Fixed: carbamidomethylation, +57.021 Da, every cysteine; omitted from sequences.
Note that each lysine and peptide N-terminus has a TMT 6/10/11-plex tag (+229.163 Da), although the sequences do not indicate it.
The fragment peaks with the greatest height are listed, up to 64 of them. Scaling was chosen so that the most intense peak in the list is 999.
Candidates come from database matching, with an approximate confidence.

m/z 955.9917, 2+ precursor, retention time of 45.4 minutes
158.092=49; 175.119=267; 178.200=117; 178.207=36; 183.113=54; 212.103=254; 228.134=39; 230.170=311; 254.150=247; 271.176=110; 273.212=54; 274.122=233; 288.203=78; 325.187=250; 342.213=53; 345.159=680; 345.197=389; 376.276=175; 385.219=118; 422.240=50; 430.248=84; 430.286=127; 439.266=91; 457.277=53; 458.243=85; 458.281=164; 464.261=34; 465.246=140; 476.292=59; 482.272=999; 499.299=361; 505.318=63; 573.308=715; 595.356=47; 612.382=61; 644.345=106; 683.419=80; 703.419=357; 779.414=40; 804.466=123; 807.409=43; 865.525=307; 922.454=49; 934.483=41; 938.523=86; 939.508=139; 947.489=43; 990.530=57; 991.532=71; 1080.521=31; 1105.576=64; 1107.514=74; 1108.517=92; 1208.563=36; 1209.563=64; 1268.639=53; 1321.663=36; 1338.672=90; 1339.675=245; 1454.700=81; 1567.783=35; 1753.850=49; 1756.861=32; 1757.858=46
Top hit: DIN[Deamidated]AYNGETPTEK (very strong, 99%)
Modifications: deamidation on N3 | Molecular formula: C77[13C]8H133N17[15N]2O30 | Mass error: +0.7 ppm | Share of listed intensity explained: 33% | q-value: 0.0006 | From protein: Peroxiredoxin-6 (Prdx6, O08709) | Protein positions: 85-97 | Stretches of unproven order: G7-E8, P10-T11
Annotation: whole tag 230.17, b1 345.20, y1 376.28, a2 430.29, b2 458.28, y2 505.32, b3 573.31, b4 644.35, y4 703.42, a5 779.41, y5 804.47, b5 807.41, y7 990.53, y7 isotope 991.53, b8 1107.51, b8 isotope 1108.52, b9 1208.56, y10 1338.67

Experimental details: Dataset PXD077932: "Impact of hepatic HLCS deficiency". Origin (species): Mus musculus. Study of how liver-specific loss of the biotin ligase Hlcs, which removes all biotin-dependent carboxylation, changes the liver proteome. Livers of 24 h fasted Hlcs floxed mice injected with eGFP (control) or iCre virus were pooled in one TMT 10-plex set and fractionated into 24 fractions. Recorded for this sample: run type: fraction series; material: liver; genotype: Hlcs floxed; time: 24 h fasted; tmt mix: eGFP-injected control and iCre-injected Hlcs liver knockout; fraction: 24. The proteins were cleaved with trypsin. Setup: Orbitrap Fusion Lumos, HCD.